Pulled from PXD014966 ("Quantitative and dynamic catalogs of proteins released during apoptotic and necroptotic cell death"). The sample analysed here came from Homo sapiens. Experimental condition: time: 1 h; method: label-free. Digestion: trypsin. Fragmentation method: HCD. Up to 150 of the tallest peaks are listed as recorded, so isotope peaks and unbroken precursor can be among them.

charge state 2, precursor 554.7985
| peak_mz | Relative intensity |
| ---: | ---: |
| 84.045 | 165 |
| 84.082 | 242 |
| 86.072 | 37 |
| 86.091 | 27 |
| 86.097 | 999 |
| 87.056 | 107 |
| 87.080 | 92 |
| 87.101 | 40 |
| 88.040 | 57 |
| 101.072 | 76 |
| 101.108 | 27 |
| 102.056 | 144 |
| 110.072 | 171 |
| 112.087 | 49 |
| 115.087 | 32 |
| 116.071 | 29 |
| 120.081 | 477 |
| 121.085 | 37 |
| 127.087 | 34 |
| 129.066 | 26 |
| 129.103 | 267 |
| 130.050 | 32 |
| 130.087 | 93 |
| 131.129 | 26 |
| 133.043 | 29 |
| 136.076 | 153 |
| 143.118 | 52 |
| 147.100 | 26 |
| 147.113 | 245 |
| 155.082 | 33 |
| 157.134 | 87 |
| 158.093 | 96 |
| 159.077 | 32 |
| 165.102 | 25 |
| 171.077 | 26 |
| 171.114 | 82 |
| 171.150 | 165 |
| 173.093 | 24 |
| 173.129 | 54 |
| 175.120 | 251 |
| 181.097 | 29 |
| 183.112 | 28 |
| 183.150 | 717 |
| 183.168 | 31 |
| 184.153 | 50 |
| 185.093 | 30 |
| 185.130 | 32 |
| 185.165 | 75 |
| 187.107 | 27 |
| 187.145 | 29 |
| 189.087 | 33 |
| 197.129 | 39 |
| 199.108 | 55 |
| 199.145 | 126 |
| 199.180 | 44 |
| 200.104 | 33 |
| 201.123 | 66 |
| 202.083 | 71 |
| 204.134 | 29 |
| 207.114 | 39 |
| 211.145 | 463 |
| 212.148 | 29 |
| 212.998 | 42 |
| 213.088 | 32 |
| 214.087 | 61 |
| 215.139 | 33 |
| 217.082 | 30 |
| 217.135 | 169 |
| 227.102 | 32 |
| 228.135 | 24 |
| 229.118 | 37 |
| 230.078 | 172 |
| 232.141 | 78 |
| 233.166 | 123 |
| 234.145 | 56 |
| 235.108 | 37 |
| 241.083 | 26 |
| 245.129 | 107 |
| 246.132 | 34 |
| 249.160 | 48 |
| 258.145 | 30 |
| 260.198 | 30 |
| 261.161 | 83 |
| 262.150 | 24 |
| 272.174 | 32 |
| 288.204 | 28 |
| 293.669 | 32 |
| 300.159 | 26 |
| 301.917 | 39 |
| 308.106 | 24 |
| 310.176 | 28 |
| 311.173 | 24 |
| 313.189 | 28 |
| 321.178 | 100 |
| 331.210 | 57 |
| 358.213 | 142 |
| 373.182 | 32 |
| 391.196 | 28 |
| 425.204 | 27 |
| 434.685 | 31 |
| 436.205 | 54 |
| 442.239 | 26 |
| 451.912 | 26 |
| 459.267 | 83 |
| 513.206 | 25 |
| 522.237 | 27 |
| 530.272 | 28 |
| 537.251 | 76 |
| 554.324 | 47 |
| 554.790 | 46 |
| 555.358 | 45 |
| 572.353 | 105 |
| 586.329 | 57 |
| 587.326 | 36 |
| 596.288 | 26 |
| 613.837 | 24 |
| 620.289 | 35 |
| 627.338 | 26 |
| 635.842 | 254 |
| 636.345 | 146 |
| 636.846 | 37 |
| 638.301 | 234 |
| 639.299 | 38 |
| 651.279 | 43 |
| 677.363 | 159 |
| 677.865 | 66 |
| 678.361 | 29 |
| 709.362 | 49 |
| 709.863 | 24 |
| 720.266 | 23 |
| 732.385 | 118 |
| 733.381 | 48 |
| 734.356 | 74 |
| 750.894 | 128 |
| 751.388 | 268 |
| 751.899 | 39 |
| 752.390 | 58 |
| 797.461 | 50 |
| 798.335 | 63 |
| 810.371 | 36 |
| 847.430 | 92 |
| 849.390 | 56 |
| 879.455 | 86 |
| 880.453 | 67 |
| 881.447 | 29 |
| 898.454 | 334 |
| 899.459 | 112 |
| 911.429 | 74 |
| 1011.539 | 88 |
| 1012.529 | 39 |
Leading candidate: PLFITTDSSK - 99%
Modified residues: none
Calculated monoisotopic mass: 1107.5812 Da
Share of listed intensity explained: 46%
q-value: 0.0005
Taxon: Homo sapiens
Measured neutral mass: 1107.582 Da
Explained peaks: Imm-K-17 = 84.082; Imm-L/I = 86.097; Imm-L/I iso1 = 87.101; Imm-D = 88.040; Imm-K = 101.108; Imm-F = 120.081; Imm-F iso1 = 121.085; y1-18 = 129.103; y1-17 = 130.087; y1 = 147.113; a2 = 183.150; a2 iso1 = 184.153; int. IT-28 = 187.145; int. TD-28 = 189.087; int. IT-18 = 197.129; b2 = 211.145; b2 iso1 = 212.148; int. IT = 215.139; int. TD = 217.082; int. LF-28 = 233.166; y2 = 234.145; int. LF = 261.161; y3 = 321.178; b3 = 358.213; y4 = 436.205; y5 = 537.251; y6-18 = 620.289; y6 = 638.301; y6 iso1 = 639.299; y7-17 = 734.356; y7 = 751.388; y7 iso1 = 752.390; y8 = 898.454; y8 iso1 = 899.459; y9 = 1011.539